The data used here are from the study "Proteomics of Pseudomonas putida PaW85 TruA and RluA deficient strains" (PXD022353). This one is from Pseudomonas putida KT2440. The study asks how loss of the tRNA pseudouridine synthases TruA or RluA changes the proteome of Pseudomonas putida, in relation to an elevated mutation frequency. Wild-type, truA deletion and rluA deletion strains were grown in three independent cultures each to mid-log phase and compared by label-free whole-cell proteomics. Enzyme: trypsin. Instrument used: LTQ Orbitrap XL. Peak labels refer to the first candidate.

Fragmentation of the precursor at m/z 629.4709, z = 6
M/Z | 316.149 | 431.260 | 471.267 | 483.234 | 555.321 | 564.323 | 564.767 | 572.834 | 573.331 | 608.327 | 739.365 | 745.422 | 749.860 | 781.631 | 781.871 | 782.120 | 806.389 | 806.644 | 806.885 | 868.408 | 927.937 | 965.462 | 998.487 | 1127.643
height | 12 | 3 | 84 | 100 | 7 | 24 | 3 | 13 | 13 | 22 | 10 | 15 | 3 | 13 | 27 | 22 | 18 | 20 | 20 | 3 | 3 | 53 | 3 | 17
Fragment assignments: 471.267 = y4 | 608.327 = y5 +H | 739.365 = y6 +M | 868.408 = y7 +E | 965.462 = y8 +P | 483.234 = y8^2+ | 564.767 = y9^2+ +Y | 749.860 = y13^2+ | 316.149 = internal SDL
Peptide candidates:
#1 YASDLVEFIREETADHFHLEVAAYPEMHPQAR, 90%
Modifications: none; Mass error: +0.8 ppm; Explained intensity: 57%; Cleavages seen: 7 of 31; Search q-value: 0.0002; Protein match: Methylenetetrahydrofolate reductase (metF, Q88D51); Taxon: Pseudomonas putida; Precursor neutral mass: 3770.782 Da; Residues whose order the peaks leave open: Y1-L19, E20-A23, P29-R32